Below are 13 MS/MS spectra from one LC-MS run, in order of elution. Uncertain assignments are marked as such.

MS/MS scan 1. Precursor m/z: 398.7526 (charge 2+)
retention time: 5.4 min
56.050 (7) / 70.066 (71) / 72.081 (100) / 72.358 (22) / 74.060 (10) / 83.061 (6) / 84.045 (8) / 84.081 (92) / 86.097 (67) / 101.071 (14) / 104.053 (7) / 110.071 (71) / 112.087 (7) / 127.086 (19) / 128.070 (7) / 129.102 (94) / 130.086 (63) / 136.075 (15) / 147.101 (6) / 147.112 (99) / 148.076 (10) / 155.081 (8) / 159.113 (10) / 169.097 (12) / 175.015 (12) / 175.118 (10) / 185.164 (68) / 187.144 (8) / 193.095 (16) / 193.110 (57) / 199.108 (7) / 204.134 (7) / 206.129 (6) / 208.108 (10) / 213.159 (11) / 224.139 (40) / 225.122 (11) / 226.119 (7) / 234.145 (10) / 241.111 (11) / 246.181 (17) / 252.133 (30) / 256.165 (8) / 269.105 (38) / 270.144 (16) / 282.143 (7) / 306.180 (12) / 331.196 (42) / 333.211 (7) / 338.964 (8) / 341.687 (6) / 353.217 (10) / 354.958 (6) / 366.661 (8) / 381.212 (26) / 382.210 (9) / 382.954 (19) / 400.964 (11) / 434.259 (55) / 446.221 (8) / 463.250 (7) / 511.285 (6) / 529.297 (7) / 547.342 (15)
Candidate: not identified

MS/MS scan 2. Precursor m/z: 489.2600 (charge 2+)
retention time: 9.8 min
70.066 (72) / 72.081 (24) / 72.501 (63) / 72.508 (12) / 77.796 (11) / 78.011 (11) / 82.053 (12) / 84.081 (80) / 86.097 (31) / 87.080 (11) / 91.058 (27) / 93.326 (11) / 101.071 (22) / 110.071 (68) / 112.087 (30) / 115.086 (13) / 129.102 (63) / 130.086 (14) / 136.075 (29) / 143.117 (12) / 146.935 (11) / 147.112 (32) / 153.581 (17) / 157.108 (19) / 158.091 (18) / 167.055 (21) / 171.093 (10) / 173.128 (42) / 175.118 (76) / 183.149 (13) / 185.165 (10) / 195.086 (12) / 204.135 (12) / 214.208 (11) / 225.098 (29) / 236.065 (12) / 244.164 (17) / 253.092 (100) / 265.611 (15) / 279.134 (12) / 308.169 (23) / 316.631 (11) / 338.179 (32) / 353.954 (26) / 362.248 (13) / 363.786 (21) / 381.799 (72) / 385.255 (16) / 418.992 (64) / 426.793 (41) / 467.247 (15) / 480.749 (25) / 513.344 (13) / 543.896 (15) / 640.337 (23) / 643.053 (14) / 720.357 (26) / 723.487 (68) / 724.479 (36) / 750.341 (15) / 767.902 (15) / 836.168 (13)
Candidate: RTPVGEYR (35%)
Matched peaks:
70.066 (72) "imm. P" / 72.081 (24) "imm. V" / 72.501 (63) "unknown" / 72.508 (12) "unknown" / 77.796 (11) "unknown" / 78.011 (11) "unknown" / 82.053 (12) "unknown" / 84.081 (80) "unknown" / 86.097 (31) "unknown" / 87.080 (11) "unknown" / 91.058 (27) "unknown" / 93.326 (11) "unknown" / 101.071 (22) "unknown" / 110.071 (68) "unknown" / 112.087 (30) "imm. R-NH3" / 115.086 (13) "unknown" / 129.102 (63) "unknown" / 130.086 (14) "unknown" / 136.075 (29) "imm. Y" / 143.117 (12) "unknown" / 146.935 (11) "unknown" / 147.112 (32) "unknown" / 153.581 (17) "unknown" / 157.108 (19) "y(1)-H2O" / 158.091 (18) "y(1)-NH3" / 167.055 (21) "unknown" / 171.093 (10) "unknown" / 173.128 (42) "unknown" / 175.118 (76) "y(1)" / 183.149 (13) "unknown" / 185.165 (10) "unknown" / 195.086 (12) "unknown" / 204.135 (12) "unknown" / 214.208 (11) "unknown" / 225.098 (29) "unknown" / 236.065 (12) "unknown" / 244.164 (17) "unknown" / 253.092 (100) "unknown" / 265.611 (15) "unknown" / 279.134 (12) "unknown" / 308.169 (23) "unknown" / 316.631 (11) "unknown" / 338.179 (32) "y(2)" / 353.954 (26) "unknown" / 362.248 (13) "unknown" / 363.786 (21) "unknown" / 381.799 (72) "unknown" / 385.255 (16) "unknown" / 418.992 (64) "unknown" / 426.793 (41) "unknown" / 467.247 (15) "unknown" / 480.749 (25) "prec-NH3++" / 513.344 (13) "unknown" / 543.896 (15) "unknown" / 640.337 (23) "b(6)" / 643.053 (14) "unknown" / 720.357 (26) "y(6)" / 723.487 (68) "unknown" / 724.479 (36) "unknown" / 750.341 (15) "unknown" / 767.902 (15) "unknown" / 836.168 (13) "unknown"

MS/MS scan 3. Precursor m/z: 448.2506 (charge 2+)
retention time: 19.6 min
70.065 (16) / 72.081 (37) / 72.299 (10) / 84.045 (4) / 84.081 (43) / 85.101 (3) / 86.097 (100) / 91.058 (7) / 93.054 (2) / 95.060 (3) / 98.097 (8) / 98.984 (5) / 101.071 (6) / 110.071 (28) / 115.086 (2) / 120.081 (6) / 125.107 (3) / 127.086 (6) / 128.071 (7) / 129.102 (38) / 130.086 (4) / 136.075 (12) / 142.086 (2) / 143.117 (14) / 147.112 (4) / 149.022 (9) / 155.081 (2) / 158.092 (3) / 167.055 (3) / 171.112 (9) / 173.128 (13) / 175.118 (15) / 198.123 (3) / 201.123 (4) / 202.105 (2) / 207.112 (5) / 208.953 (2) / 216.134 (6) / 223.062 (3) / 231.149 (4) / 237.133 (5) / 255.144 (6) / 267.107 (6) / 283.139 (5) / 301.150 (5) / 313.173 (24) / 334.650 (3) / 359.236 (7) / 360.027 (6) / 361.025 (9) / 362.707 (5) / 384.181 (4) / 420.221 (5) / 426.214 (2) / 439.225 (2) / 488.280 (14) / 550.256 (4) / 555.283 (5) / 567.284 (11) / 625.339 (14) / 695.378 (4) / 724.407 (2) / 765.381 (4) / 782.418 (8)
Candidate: none found

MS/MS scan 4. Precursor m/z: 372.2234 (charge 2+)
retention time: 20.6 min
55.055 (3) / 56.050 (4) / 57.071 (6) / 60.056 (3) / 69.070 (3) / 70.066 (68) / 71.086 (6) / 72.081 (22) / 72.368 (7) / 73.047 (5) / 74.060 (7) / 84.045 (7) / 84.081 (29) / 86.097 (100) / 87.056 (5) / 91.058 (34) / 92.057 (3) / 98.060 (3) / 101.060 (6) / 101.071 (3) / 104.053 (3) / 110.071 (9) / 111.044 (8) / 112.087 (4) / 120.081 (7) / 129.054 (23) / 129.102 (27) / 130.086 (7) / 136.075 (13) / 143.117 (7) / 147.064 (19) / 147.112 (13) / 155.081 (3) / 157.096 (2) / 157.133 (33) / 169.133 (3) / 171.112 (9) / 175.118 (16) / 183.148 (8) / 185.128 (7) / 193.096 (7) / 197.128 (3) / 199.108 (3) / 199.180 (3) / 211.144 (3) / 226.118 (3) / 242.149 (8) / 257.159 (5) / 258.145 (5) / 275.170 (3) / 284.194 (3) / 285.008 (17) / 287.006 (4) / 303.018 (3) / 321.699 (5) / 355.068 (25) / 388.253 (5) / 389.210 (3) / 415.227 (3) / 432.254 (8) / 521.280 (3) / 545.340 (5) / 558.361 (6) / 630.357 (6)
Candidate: LGAIVDR (50%) / IGLADVR (10%)
Matched peaks (top candidate):
55.055 (3) "unknown" / 56.050 (4) "unknown" / 57.071 (6) "unknown" / 60.056 (3) "unknown" / 69.070 (3) "unknown" / 70.066 (68) "unknown" / 71.086 (6) "unknown" / 72.081 (22) "imm. V" / 72.368 (7) "unknown" / 73.047 (5) "unknown" / 74.060 (7) "unknown" / 84.045 (7) "unknown" / 84.081 (29) "unknown" / 86.097 (100) "imm. L/I" / 87.056 (5) "unknown" / 91.058 (34) "unknown" / 92.057 (3) "unknown" / 98.060 (3) "unknown" / 101.060 (6) "unknown" / 101.071 (3) "unknown" / 104.053 (3) "unknown" / 110.071 (9) "unknown" / 111.044 (8) "unknown" / 112.087 (4) "imm. R-NH3" / 120.081 (7) "unknown" / 129.054 (23) "unknown" / 129.102 (27) "unknown" / 130.086 (7) "unknown" / 136.075 (13) "unknown" / 143.117 (7) "a(2)" / 147.064 (19) "unknown" / 147.112 (13) "unknown" / 155.081 (3) "unknown" / 157.096 (2) "unknown" / 157.133 (33) "unknown" / 169.133 (3) "unknown" / 171.112 (9) "b(2)" / 175.118 (16) "y(1)" / 183.148 (8) "unknown" / 185.128 (7) "unknown" / 193.096 (7) "unknown" / 197.128 (3) "unknown" / 199.108 (3) "unknown" / 199.180 (3) "unknown" / 211.144 (3) "unknown" / 226.118 (3) "unknown" / 242.149 (8) "b(3)" / 257.159 (5) "unknown" / 258.145 (5) "unknown" / 275.170 (3) "unknown" / 284.194 (3) "int AIV" / 285.008 (17) "unknown" / 287.006 (4) "unknown" / 303.018 (3) "unknown" / 321.699 (5) "unknown" / 355.068 (25) "unknown" / 388.253 (5) "unknown" / 389.210 (3) "y(3)" / 415.227 (3) "unknown" / 432.254 (8) "unknown" / 521.280 (3) "unknown" / 545.340 (5) "unknown" / 558.361 (6) "unknown" / 630.357 (6) "y(6)"

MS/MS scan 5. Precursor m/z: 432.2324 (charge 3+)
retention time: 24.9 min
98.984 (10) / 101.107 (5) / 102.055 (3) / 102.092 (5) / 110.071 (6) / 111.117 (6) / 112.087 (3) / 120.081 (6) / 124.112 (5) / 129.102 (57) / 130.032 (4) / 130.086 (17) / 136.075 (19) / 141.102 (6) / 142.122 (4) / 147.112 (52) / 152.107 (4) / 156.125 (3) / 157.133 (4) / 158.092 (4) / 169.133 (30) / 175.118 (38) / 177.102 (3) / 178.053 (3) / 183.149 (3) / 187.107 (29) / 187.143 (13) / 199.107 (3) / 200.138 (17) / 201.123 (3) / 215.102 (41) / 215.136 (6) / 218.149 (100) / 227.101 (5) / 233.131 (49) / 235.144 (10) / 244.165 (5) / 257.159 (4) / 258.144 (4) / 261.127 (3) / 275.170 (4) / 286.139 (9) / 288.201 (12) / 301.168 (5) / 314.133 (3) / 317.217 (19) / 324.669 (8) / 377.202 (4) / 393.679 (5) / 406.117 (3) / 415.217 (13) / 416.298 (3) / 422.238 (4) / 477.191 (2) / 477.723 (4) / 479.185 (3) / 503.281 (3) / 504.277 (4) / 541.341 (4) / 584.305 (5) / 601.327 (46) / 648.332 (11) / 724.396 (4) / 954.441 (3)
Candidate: no peptide assigned

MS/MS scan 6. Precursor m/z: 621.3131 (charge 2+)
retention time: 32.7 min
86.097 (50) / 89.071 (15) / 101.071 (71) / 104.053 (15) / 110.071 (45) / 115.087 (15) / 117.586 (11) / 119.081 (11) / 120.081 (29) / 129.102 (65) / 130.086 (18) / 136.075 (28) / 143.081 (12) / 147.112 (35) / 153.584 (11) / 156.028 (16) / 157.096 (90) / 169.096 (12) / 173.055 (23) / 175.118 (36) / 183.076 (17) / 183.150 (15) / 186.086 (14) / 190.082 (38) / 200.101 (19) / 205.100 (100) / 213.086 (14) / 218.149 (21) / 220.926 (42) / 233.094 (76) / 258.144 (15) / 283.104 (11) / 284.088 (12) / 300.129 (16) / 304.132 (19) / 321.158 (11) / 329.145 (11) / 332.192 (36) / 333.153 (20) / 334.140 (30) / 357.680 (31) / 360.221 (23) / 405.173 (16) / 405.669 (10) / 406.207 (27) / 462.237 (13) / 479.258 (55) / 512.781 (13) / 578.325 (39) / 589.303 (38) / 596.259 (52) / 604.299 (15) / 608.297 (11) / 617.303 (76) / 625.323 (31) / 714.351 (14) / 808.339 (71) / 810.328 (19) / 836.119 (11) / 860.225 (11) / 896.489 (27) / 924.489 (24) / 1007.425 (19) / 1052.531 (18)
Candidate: YREPAPPLQNG (70%)
Matched peaks:
86.097 (50) "imm. L/I" / 89.071 (15) "unknown" / 101.071 (71) "imm. Q" / 104.053 (15) "unknown" / 110.071 (45) "unknown" / 115.087 (15) "unknown" / 117.586 (11) "unknown" / 119.081 (11) "unknown" / 120.081 (29) "unknown" / 129.102 (65) "unknown" / 130.086 (18) "unknown" / 136.075 (28) "imm. Y" / 143.081 (12) "unknown" / 147.112 (35) "unknown" / 153.584 (11) "unknown" / 156.028 (16) "unknown" / 157.096 (90) "unknown" / 169.096 (12) "unknown" / 173.055 (23) "y(2)-NH3" / 175.118 (36) "unknown" / 183.076 (17) "unknown" / 183.150 (15) "unknown" / 186.086 (14) "unknown" / 190.082 (38) "y(2)" / 200.101 (19) "unknown" / 205.100 (100) "unknown" / 213.086 (14) "unknown" / 218.149 (21) "unknown" / 220.926 (42) "unknown" / 233.094 (76) "unknown" / 258.144 (15) "unknown" / 283.104 (11) "unknown" / 284.088 (12) "unknown" / 300.129 (16) "y(3)-H2O" / 304.132 (19) "unknown" / 321.158 (11) "unknown" / 329.145 (11) "unknown" / 332.192 (36) "unknown" / 333.153 (20) "unknown" / 334.140 (30) "unknown" / 357.680 (31) "b(6)++" / 360.221 (23) "unknown" / 405.173 (16) "unknown" / 405.669 (10) "unknown" / 406.207 (27) "b(7)++" / 462.237 (13) "unknown" / 479.258 (55) "unknown" / 512.781 (13) "unknown" / 578.325 (39) "unknown" / 589.303 (38) "a(5)" / 596.259 (52) "unknown" / 604.299 (15) "unknown" / 608.297 (11) "y(6)-NH3" / 617.303 (76) "b(5)" / 625.323 (31) "y(6)" / 714.351 (14) "b(6)" / 808.339 (71) "unknown" / 810.328 (19) "unknown" / 836.119 (11) "unknown" / 860.225 (11) "unknown" / 896.489 (27) "a(8)" / 924.489 (24) "b(8)" / 1007.425 (19) "unknown" / 1052.531 (18) "unknown"

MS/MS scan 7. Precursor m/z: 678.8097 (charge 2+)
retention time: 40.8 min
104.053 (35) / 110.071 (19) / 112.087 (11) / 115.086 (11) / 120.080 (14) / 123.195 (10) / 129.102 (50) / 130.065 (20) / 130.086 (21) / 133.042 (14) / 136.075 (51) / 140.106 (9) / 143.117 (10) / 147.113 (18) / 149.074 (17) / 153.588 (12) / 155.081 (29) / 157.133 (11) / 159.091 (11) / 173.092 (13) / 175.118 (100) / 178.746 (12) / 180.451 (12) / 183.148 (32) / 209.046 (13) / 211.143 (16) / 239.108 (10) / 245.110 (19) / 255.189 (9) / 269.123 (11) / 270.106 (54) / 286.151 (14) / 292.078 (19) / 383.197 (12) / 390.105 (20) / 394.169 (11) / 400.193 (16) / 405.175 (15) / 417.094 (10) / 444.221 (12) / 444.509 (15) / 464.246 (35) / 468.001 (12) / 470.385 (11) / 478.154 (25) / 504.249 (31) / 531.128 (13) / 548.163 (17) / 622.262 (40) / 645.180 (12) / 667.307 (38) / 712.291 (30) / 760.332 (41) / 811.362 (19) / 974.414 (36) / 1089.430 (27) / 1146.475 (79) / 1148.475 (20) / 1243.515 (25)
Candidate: no confident match

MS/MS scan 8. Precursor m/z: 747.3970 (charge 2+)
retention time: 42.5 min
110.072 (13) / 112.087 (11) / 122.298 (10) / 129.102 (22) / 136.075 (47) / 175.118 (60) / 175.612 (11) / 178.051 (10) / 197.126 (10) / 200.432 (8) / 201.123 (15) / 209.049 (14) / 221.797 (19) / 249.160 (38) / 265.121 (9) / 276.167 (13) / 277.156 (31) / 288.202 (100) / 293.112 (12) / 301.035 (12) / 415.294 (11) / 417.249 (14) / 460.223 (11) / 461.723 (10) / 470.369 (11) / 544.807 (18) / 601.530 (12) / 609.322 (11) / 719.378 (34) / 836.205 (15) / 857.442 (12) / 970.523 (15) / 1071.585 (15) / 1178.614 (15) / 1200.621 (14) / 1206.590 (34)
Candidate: LYETLATREELR (80%)
Matched peaks:
110.072 (13) "unknown" / 112.087 (11) "imm. R-NH3" / 122.298 (10) "unknown" / 129.102 (22) "unknown" / 136.075 (47) "imm. Y" / 175.118 (60) "y(1)" / 175.612 (11) "unknown" / 178.051 (10) "unknown" / 197.126 (10) "unknown" / 200.432 (8) "unknown" / 201.123 (15) "unknown" / 209.049 (14) "unknown" / 221.797 (19) "unknown" / 249.160 (38) "a(2)" / 265.121 (9) "unknown" / 276.167 (13) "unknown" / 277.156 (31) "b(2)" / 288.202 (100) "y(2)" / 293.112 (12) "int YE" / 301.035 (12) "unknown" / 415.294 (11) "unknown" / 417.249 (14) "y(3)" / 460.223 (11) "unknown" / 461.723 (10) "unknown" / 470.369 (11) "unknown" / 544.807 (18) "y(9)++" / 601.530 (12) "unknown" / 609.322 (11) "y(10)++" / 719.378 (34) "unknown" / 836.205 (15) "unknown" / 857.442 (12) "y(7)-NH3" / 970.523 (15) "y(8)-NH3" / 1071.585 (15) "y(9)-NH3" / 1178.614 (15) "unknown" / 1200.621 (14) "y(10)-NH3" / 1206.590 (34) "b(10)"

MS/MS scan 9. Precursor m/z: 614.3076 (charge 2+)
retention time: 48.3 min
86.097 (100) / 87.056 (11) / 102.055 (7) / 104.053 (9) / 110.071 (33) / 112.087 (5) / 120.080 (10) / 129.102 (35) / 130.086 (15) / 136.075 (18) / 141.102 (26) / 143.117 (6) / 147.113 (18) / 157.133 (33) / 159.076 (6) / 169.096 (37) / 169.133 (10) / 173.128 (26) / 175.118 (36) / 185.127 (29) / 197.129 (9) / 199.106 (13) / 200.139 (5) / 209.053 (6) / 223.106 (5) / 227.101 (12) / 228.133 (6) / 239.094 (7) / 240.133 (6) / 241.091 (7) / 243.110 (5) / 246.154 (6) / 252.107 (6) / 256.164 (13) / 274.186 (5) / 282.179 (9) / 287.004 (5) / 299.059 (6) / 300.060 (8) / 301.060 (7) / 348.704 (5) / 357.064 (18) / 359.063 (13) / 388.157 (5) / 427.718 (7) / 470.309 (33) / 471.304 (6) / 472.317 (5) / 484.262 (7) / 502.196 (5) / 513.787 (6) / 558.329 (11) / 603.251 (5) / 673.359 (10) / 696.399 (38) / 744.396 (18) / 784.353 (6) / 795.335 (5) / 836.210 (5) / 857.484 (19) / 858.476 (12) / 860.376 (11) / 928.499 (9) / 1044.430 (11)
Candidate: not identified

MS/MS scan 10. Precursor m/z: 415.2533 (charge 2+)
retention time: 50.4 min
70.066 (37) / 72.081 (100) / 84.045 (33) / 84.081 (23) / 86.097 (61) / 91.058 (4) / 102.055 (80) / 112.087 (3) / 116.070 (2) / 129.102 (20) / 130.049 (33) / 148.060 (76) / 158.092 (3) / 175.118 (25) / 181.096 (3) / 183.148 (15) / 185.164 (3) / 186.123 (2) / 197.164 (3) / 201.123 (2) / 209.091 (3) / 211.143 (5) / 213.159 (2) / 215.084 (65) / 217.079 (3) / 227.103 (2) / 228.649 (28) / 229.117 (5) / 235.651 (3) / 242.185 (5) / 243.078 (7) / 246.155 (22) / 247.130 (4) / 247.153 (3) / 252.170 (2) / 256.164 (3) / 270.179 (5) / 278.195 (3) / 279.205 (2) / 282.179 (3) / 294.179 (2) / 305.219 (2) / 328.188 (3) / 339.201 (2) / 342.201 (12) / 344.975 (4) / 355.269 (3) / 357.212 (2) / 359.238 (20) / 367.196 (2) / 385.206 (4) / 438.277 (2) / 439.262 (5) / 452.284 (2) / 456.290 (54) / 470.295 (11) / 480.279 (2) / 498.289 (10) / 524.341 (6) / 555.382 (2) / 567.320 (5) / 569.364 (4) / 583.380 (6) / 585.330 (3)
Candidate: IKLDLVE (50%)
Matched peaks:
70.066 (37) "unknown" / 72.081 (100) "imm. V" / 84.045 (33) "imm. E-H2O" / 84.081 (23) "imm. K-NH3" / 86.097 (61) "imm. L/I" / 91.058 (4) "unknown" / 102.055 (80) "imm. E" / 112.087 (3) "unknown" / 116.070 (2) "unknown" / 129.102 (20) "unknown" / 130.049 (33) "y(1)-H2O" / 148.060 (76) "y(1)" / 158.092 (3) "unknown" / 175.118 (25) "unknown" / 181.096 (3) "unknown" / 183.148 (15) "unknown" / 185.164 (3) "unknown" / 186.123 (2) "unknown" / 197.164 (3) "unknown" / 201.123 (2) "unknown" / 209.091 (3) "unknown" / 211.143 (5) "unknown" / 213.159 (2) "unknown" / 215.084 (65) "unknown" / 217.079 (3) "unknown" / 227.103 (2) "unknown" / 228.649 (28) "unknown" / 229.117 (5) "y(2)-H2O" / 235.651 (3) "b(4)++" / 242.185 (5) "b(2)" / 243.078 (7) "unknown" / 246.155 (22) "unknown" / 247.130 (4) "y(2)" / 247.153 (3) "unknown" / 252.170 (2) "unknown" / 256.164 (3) "unknown" / 270.179 (5) "unknown" / 278.195 (3) "unknown" / 279.205 (2) "unknown" / 282.179 (3) "unknown" / 294.179 (2) "unknown" / 305.219 (2) "unknown" / 328.188 (3) "int DLV" / 339.201 (2) "unknown" / 342.201 (12) "y(3)-H2O" / 344.975 (4) "unknown" / 355.269 (3) "b(3)" / 357.212 (2) "int KLD" / 359.238 (20) "unknown" / 367.196 (2) "unknown" / 385.206 (4) "unknown" / 438.277 (2) "unknown" / 439.262 (5) "unknown" / 452.284 (2) "b(4)-H2O" / 456.290 (54) "unknown" / 470.295 (11) "b(4)" / 480.279 (2) "unknown" / 498.289 (10) "unknown" / 524.341 (6) "unknown" / 555.382 (2) "a(5)" / 567.320 (5) "unknown" / 569.364 (4) "unknown" / 583.380 (6) "b(5)" / 585.330 (3) "unknown"

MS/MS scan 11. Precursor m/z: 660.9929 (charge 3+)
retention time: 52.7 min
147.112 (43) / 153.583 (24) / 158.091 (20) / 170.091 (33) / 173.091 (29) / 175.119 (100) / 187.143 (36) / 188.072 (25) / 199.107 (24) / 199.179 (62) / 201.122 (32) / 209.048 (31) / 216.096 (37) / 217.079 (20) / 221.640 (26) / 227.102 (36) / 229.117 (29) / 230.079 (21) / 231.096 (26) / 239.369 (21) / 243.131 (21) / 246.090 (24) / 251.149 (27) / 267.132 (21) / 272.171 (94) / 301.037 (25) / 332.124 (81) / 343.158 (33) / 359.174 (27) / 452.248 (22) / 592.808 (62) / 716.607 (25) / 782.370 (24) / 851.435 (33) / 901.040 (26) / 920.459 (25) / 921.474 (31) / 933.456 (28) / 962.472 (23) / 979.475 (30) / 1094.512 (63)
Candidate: no peptide assigned

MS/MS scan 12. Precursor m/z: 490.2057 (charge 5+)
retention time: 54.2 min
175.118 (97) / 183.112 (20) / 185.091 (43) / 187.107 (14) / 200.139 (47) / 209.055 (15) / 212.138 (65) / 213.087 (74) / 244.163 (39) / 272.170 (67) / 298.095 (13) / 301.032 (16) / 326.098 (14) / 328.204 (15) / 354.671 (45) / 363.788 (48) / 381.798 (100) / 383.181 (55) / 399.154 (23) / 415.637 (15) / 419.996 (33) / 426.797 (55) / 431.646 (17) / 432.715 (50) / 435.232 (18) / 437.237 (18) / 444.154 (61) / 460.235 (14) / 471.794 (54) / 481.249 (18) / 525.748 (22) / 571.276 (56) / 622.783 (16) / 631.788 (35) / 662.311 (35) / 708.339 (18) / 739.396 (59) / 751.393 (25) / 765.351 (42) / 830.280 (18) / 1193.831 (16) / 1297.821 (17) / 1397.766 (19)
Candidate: unidentified

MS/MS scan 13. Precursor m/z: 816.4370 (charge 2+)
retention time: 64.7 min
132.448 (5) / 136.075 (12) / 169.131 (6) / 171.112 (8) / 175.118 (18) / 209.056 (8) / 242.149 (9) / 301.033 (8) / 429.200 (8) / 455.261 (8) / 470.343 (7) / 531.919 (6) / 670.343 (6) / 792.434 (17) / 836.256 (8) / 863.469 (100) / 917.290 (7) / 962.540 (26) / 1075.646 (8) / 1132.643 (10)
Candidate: no confident match

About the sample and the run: The sample was obtained from Nitrospira moscoviensis. Conditions of this sample: run type: fraction series; strain: M-1; genome: NZ_CP011801.1; material: cells; medium: NOB mineral salts medium with nitrite; setting: membrane bioreactor, steady state; extract: soluble protein fraction, high pH reversed-phase fractionated; fraction: high pH fraction 3. The peptides come from proteins digested with trypsin. Instrument of acquisition: Q Exactive.